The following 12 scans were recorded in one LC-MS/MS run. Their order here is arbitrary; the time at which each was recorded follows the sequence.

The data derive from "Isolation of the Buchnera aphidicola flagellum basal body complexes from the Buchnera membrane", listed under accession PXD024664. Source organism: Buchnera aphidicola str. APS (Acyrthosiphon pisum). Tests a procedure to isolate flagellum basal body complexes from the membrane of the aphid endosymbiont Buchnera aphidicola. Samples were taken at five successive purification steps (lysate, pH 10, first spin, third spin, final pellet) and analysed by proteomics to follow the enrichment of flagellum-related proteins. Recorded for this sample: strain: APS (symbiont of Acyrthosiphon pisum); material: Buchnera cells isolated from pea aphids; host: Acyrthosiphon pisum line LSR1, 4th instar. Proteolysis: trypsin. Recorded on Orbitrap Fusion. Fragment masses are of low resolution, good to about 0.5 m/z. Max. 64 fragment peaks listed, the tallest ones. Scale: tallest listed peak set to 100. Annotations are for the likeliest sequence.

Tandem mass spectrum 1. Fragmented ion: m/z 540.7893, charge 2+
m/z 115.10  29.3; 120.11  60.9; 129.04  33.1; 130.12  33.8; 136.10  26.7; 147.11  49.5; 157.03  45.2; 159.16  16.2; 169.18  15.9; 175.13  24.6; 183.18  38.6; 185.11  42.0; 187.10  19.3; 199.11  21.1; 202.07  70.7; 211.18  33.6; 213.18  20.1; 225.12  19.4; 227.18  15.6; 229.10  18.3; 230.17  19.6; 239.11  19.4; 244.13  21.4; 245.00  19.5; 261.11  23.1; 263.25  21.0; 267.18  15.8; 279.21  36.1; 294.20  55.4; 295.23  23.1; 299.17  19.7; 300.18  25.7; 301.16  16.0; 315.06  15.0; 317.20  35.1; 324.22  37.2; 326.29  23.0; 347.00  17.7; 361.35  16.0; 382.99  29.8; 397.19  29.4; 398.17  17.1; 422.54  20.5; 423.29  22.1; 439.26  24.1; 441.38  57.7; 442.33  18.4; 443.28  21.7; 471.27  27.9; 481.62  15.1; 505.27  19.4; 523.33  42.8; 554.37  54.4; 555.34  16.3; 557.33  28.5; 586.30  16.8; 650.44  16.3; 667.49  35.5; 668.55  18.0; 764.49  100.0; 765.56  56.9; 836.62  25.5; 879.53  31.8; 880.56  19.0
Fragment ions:
* 147.11 = y1
* 294.20 = y2
* 441.38 = y3
* 554.37 = y4
* 667.49 = y5
* 764.49 = y6
* 382.99 = y6^2
* 879.53 = y7
* 202.07 = b2
* 317.20 = b3
* 129.04 = y1-H2O
* 423.29 = y3-H2O
* 650.44 = y5-NH3
* 185.11 = b2-NH3
* 299.17 = b3-H2O
* 300.18 = b3-NH3
* 397.19 = b4-NH3
* 120.11 = Imm-F
* 442.33 = y3 isotope
* 555.34 = y4 isotope
* 668.55 = y5 isotope
* 765.56 = y6 isotope
* 880.56 = y7 isotope
Peptide call: SNDPILFFK (99%)
RT: 40.1 min

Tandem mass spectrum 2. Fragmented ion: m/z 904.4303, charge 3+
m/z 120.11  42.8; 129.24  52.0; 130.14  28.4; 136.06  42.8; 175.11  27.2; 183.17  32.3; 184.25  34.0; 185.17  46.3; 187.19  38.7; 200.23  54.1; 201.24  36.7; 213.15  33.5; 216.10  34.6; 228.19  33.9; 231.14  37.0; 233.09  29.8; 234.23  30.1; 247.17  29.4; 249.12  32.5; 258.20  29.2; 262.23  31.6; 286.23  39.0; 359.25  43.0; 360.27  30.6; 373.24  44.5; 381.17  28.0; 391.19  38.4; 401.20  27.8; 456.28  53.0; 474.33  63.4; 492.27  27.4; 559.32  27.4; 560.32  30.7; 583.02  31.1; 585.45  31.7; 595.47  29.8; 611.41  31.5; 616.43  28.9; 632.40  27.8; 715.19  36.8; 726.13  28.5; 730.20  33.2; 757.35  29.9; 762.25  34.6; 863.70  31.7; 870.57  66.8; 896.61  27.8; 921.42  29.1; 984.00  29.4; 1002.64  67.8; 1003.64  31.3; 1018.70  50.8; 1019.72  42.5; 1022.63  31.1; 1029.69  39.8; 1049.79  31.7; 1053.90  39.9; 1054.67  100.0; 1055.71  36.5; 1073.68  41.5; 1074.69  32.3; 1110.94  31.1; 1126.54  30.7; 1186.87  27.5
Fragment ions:
* 175.11 = y1
* 262.23 = y2
* 359.25 = y3
* 559.32 = y5
* 1126.54 = y10
* 632.40 = y11^2
* 726.13 = y13^2
* 762.25 = y14^2
* 1018.70 = y19^2
* 1053.90 = y20^2
* 1110.94 = y21^2
* 391.19 = b3
* 492.27 = b4
* 595.47 = b11^2
* 249.12 = a2
* 120.11 = Imm-F
* 136.06 = Imm-Y
Peptide call: EFNTIAIDDGIAMGHSGM(+15.99)LYSLPSR (95%)
RT: 43.1 min

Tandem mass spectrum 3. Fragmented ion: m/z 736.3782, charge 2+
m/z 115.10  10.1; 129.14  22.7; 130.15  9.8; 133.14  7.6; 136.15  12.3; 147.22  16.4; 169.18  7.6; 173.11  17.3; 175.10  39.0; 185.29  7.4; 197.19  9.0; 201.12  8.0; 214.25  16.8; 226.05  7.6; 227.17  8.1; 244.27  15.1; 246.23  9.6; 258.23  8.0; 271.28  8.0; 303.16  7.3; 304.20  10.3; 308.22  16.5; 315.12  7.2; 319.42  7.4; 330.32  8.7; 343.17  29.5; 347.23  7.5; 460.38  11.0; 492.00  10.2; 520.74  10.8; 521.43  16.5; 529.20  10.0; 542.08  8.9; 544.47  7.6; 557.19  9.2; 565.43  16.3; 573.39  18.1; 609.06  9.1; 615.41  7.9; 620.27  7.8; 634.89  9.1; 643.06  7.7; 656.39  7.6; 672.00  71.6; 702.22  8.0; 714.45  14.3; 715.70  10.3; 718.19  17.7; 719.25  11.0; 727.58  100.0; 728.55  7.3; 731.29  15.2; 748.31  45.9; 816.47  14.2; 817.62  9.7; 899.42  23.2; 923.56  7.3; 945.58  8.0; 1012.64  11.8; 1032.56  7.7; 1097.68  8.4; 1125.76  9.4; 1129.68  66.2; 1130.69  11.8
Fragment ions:
* 175.10 = y1
* 246.23 = y2
* 347.23 = y3
* 460.38 = y4
* 573.39 = y5
* 816.47 = y7
* 945.58 = y8
* 1032.56 = y9
* 1129.68 = y10
* 565.43 = y10^2
* 672.00 = y12^2
* 343.17 = b3
* 656.39 = b6
* 899.42 = b8
* 169.18 = b2-H2O
* 315.12 = a3
* 727.58 = prec-H2O^2
* 1130.69 = y10 isotope
Peptide call: EGRPSENEILTAR (99%)
RT: 19.2 min

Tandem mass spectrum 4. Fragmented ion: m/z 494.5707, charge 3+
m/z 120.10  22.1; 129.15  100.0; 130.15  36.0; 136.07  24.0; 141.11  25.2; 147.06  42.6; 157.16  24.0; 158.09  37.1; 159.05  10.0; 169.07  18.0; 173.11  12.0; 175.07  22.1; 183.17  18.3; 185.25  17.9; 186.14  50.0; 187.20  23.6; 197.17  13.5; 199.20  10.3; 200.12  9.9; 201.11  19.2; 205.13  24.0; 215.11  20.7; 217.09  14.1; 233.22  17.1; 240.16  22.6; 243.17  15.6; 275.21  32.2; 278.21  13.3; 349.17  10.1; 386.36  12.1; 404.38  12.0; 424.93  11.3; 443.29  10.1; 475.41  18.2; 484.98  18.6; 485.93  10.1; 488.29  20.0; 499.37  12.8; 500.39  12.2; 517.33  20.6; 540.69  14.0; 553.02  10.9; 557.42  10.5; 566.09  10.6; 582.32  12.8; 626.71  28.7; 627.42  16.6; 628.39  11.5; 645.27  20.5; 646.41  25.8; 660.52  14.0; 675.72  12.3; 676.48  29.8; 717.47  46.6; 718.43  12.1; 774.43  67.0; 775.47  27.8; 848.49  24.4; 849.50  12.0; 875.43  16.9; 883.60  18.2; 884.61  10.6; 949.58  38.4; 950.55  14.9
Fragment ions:
* 147.06 = y1
* 275.21 = y2
* 404.38 = y3
* 517.33 = y4
* 646.41 = y5
* 717.47 = y6
* 848.49 = y7
* 424.93 = y7^2
* 949.58 = y8
* 475.41 = y8^2
* 186.14 = b2
* 129.15 = y1-H2O
* 499.37 = y4-H2O
* 169.07 = b2-NH3
* 158.09 = a2
* 718.43 = y6 isotope
* 849.50 = y7 isotope
* 950.55 = y8 isotope
Peptide call: NADTMTMAEIEKK (99%)
RT: 22.0 min

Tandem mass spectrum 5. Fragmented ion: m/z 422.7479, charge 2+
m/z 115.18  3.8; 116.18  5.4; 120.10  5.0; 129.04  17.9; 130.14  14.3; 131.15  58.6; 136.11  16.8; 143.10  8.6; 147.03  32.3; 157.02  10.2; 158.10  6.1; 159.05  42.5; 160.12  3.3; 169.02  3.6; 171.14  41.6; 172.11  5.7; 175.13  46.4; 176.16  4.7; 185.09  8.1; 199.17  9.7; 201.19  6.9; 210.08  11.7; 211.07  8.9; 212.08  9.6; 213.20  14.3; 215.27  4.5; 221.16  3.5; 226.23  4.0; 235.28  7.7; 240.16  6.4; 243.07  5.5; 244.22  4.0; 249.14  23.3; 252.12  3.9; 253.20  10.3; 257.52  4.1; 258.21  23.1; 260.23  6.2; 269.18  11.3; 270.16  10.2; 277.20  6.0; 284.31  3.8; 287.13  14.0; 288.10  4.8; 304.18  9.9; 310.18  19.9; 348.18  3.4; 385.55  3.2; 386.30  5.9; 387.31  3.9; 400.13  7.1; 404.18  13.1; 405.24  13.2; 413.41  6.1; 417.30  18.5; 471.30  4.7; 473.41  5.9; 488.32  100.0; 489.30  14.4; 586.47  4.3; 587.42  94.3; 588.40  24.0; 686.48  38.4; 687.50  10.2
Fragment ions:
* 175.13 = y1
* 304.18 = y2
* 417.30 = y3
* 488.32 = y4
* 587.42 = y5
* 686.48 = y6
* 159.05 = b2
* 258.21 = b3
* 471.30 = y4-NH3
* 240.16 = b3-H2O
* 131.15 = a2
* 489.30 = y4 isotope
* 588.40 = y5 isotope
* 687.50 = y6 isotope
Peptide call: SAVVAIER (99%)
RT: 17.6 min

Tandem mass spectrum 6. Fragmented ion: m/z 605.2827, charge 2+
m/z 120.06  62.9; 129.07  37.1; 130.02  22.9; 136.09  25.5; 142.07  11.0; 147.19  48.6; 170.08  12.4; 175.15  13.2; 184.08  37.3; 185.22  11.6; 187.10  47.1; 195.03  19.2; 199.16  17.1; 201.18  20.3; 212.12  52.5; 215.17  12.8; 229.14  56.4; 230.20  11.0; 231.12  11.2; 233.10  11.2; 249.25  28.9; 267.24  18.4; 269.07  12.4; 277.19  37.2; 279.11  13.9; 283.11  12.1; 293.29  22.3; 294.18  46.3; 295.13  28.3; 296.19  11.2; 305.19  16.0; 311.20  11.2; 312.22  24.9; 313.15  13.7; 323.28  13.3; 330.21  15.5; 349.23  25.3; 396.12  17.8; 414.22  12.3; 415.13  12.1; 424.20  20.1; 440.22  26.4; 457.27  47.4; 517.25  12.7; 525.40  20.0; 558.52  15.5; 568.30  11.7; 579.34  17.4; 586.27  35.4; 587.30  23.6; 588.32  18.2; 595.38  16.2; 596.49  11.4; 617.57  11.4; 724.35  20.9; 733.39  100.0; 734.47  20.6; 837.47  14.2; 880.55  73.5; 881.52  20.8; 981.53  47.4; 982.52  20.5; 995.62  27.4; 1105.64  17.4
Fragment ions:
* 147.19 = y1
* 294.18 = y2
* 457.27 = y3
* 586.27 = y4
* 733.39 = y5
* 880.55 = y6
* 981.53 = y7
* 229.14 = b2
* 330.21 = b3
* 129.07 = y1-H2O
* 277.19 = y2-NH3
* 440.22 = y3-NH3
* 568.30 = y4-H2O
* 212.12 = b2-NH3
* 312.22 = b3-H2O
* 201.18 = a2
* 120.06 = Imm-F
* 136.09 = Imm-Y
* 734.47 = y5 isotope
* 881.52 = y6 isotope
* 982.52 = y7 isotope
Peptide call: NNTFFEYFK (99%)
RT: 41.3 min

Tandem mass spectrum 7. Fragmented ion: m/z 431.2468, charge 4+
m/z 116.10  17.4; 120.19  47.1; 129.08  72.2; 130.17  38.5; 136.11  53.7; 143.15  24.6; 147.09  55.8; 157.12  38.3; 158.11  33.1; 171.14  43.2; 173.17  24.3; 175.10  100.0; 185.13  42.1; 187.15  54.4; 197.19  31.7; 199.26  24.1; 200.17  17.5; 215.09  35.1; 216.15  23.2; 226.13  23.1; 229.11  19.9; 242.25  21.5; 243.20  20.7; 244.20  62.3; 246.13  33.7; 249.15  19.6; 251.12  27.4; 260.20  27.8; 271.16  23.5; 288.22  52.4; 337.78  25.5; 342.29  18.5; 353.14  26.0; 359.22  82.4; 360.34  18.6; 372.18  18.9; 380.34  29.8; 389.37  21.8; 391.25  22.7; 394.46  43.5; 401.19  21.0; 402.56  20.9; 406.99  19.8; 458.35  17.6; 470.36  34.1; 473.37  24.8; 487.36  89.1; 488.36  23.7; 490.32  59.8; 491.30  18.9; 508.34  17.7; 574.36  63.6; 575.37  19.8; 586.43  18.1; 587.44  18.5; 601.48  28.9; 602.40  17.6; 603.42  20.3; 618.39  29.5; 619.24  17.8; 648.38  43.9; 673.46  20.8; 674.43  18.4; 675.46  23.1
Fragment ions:
* 175.10 = y1
* 288.22 = y2
* 359.22 = y3
* 487.36 = y4
* 244.20 = y4^2
* 574.36 = y5
* 675.46 = y6
* 508.34 = b4
* 618.39 = b11^2
* 157.12 = y1-H2O
* 271.16 = y2-NH3
* 490.32 = b4-H2O
* 603.42 = b5-H2O
* 360.34 = y3 isotope
* 488.36 = y4 isotope
* 575.37 = y5 isotope
Peptide call: EKLHIALQNTSQAIR (99%)
RT: 22.2 min

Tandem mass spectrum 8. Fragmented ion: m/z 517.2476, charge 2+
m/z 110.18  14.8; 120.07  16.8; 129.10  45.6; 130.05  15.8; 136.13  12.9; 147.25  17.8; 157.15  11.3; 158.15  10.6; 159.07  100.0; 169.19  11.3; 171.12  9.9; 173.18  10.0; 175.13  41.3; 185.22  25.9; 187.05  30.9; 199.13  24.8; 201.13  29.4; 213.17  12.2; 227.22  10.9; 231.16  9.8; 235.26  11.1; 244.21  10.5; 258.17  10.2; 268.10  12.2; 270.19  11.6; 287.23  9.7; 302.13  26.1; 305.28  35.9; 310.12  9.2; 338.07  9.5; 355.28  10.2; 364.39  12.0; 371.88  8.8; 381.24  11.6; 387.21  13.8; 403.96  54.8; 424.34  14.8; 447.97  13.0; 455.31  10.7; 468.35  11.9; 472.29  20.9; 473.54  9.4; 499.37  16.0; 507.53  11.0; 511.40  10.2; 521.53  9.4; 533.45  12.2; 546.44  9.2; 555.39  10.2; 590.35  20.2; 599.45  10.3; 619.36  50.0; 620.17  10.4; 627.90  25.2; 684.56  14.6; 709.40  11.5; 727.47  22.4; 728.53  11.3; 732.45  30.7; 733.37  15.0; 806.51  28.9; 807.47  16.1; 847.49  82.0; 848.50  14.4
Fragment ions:
* 175.13 = y1
* 472.29 = y3
* 619.36 = y4
* 732.45 = y5
* 847.49 = y6
* 424.34 = y6^2
* 187.05 = b2
* 302.13 = b3
* 157.15 = y1-H2O
* 169.19 = b2-H2O
* 159.07 = a2
* 110.18 = Imm-H
* 120.07 = Imm-F
* 620.17 = y4 isotope
* 733.37 = y5 isotope
* 848.50 = y6 isotope
Peptide call: SVDIFC(+57.02)HR (99%)
RT: 21.5 min

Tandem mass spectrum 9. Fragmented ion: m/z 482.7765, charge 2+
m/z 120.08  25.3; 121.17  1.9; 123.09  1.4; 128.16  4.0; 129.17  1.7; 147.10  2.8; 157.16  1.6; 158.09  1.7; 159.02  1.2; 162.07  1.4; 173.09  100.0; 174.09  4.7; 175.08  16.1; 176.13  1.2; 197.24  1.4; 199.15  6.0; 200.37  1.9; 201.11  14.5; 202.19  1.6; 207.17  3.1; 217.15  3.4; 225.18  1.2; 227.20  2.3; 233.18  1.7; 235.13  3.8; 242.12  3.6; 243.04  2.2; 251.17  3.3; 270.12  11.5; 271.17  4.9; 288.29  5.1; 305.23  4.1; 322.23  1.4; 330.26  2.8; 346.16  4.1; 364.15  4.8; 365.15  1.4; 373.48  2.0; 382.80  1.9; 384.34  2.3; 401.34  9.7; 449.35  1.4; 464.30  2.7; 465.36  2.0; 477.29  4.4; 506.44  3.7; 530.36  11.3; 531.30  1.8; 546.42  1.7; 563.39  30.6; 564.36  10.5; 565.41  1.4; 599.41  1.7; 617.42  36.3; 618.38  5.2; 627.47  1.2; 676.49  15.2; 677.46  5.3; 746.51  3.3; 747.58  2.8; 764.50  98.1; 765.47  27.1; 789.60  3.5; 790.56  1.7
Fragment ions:
* 175.08 = y1
* 288.29 = y2
* 401.34 = y3
* 530.36 = y4
* 617.42 = y5
* 764.50 = y6
* 201.11 = b2
* 564.36 = b5
* 270.12 = y2-H2O
* 384.34 = y3-NH3
* 746.51 = y6-H2O
* 330.26 = b3-H2O
* 173.09 = a2
* 120.08 = Imm-F
* 531.30 = y4 isotope
* 565.41 = b5 isotope
* 618.38 = y5 isotope
* 765.47 = y6 isotope
Peptide call: SIFSELIR (99%)
RT: 42.4 min

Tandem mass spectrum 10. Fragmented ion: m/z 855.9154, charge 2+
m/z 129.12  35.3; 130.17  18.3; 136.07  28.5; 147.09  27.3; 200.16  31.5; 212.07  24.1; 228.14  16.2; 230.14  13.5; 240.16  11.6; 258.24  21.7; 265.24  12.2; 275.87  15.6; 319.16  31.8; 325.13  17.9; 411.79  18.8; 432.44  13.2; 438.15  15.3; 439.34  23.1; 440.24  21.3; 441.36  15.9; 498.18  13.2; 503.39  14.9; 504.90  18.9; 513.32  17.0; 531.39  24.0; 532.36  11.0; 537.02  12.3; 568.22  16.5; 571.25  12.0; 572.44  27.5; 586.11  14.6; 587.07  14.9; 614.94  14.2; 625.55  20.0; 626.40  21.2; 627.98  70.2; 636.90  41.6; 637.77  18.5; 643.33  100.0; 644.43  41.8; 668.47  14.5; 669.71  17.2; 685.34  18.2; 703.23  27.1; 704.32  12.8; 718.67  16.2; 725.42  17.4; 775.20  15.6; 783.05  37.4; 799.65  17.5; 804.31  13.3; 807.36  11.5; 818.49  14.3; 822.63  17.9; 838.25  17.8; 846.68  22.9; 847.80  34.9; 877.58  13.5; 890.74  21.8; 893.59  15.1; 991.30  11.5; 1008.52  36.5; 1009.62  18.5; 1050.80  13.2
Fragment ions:
* 147.09 = y1
* 439.34 = y3
* 703.23 = y5
* 818.49 = y6
* 228.14 = b2
* 531.39 = b4
* 685.34 = b6
* 822.63 = b7
* 893.59 = b8
* 1008.52 = b9
* 636.90 = b11^2
* 783.05 = b13^2
* 129.12 = y1-H2O
* 258.24 = y2-H2O
* 513.32 = b4-H2O
* 668.47 = b6-NH3
* 200.16 = a2
* 503.39 = a4
* 504.90 = b9^2 or y8-H2O^2
* 847.80 = prec-NH3^2
* 136.07 = Imm-Y
* 532.36 = b4 isotope
* 704.32 = y5 isotope
* 1009.62 = b9 isotope
Peptide call: NLFRPGHADYTYEK (99%)
RT: 21.4 min

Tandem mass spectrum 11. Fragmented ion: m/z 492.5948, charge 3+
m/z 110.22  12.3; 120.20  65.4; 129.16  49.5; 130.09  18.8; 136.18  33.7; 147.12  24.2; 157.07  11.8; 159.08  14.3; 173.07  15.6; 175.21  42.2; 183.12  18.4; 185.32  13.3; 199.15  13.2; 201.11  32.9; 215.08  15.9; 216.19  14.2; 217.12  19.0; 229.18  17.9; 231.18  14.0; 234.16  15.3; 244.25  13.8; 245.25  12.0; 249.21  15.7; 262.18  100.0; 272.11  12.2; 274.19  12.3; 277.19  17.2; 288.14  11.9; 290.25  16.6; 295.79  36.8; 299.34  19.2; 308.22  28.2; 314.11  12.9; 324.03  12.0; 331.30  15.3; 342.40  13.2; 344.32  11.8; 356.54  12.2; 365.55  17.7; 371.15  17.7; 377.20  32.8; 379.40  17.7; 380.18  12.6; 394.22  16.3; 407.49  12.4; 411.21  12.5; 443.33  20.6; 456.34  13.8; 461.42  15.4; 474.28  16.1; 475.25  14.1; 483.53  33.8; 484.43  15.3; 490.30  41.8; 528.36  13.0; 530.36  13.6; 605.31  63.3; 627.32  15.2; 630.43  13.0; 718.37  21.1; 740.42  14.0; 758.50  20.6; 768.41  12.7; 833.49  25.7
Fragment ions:
* 175.21 = y1
* 262.18 = y2
* 377.20 = y3
* 490.30 = y4
* 605.31 = y5
* 718.37 = y6
* 833.49 = y7
* 129.16 = b2^2
* 530.36 = b5
* 758.50 = b7
* 740.42 = b7-H2O
Peptide call: KKDGTLDLDLDSR (99%)
RT: 21.5 min

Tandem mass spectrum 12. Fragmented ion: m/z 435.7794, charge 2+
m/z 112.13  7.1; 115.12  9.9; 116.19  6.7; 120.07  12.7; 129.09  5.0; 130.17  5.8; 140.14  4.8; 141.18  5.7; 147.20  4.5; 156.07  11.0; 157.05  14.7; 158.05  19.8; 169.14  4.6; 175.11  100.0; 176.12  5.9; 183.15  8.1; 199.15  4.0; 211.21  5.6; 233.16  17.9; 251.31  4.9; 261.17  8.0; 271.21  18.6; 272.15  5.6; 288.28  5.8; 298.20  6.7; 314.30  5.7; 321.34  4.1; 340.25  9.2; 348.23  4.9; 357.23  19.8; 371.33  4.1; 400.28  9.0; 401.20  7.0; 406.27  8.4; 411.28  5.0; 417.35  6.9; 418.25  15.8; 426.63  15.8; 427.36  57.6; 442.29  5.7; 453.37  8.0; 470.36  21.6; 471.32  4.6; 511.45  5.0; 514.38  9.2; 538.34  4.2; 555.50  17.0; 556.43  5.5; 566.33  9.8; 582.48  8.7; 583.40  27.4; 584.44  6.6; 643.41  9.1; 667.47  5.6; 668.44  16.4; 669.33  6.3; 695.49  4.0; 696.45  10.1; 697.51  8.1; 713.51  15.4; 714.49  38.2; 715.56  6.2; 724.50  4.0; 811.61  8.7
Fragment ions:
* 175.11 = y1
* 288.28 = y2
* 514.38 = y4
* 643.41 = y5
* 714.49 = y6
* 357.23 = b3
* 470.36 = b4
* 583.40 = b5
* 696.45 = b6
* 157.05 = y1-H2O
* 158.05 = y1-NH3
* 271.21 = y2-NH3
* 211.21 = b2-NH3
* 340.25 = b3-NH3
* 566.33 = b5-NH3
* 129.09 = a1
* 442.29 = a4
* 668.44 = a6
* 426.63 = prec-H2O^2
* 471.32 = b4 isotope
* 584.44 = b5 isotope
* 715.56 = y6 isotope
Peptide call: RAEIILR (99%)
RT: 16.0 min